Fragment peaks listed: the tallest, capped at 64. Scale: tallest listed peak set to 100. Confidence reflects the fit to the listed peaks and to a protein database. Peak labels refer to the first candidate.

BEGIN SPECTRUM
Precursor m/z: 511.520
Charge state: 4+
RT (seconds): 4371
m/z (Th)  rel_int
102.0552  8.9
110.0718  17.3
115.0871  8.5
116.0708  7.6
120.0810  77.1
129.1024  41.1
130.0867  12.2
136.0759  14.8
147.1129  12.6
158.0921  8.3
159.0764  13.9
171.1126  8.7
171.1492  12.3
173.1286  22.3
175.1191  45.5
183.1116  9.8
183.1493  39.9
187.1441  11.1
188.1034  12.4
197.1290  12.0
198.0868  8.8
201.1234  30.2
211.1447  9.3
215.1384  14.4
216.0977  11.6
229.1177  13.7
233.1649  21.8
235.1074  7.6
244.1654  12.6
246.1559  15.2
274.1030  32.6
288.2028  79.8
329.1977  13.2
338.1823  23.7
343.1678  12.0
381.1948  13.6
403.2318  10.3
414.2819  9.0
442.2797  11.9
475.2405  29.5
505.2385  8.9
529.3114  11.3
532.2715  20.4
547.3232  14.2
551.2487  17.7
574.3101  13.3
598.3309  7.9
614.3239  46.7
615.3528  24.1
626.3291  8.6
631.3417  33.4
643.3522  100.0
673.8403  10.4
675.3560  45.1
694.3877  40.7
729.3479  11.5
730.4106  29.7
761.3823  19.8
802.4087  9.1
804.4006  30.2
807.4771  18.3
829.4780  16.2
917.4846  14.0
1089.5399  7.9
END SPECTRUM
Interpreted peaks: 175.1191: y1 | 338.1823: y2 | 475.2405: y3 | 574.3101: y4 | 675.3560: y5 | 804.4006: y6 | 917.4846: y7 | 1089.5399: y9 | 329.1977: b3 | 442.2797: b4 | 529.3114: b5 | 643.3522: b6 | 158.0921: y1-NH3 | 626.3291: b6-NH3 | 414.2819: a4 | 274.1030: internal TGD | 102.0552: Imm-E | 110.0718: Imm-H | 136.0759: Imm-Y
Peptide matches:
1. RATISNPITGDLETVHYR (confident)
Modifications: none
Calculated monoisotopic mass: 2042.0545 Da
Matched intensity: 33%
Cleavages seen: 12 of 17
Protein's organism: Homo sapiens
Neutral mass: 2042.051 Da
Order not fixed by the main ion series: R1-T3, P7-T9, G10-D11
Further peaks fit a co-eluting peptide: FKDNPTVVVEDLR, charge 3, m/z 511.28; its peaks: 288.2028: y2 | 403.2318: y3 | 505.2385: b4 | 532.2715: y4 | 631.3417: y5 | 730.4106: y6 | 802.4087: b7 | 829.4780: y7

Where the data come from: Taxon: Homo sapiens. Conditions of this sample: strain: normal human dermal fibroblasts; material: cells; treatment: interleukin-1beta + dexamethasone; extract: cytoplasmic proteins; method: shotgun proteomics, Q Exactive. Proteolysis was carried out with trypsin. Fragmentation was done with HCD.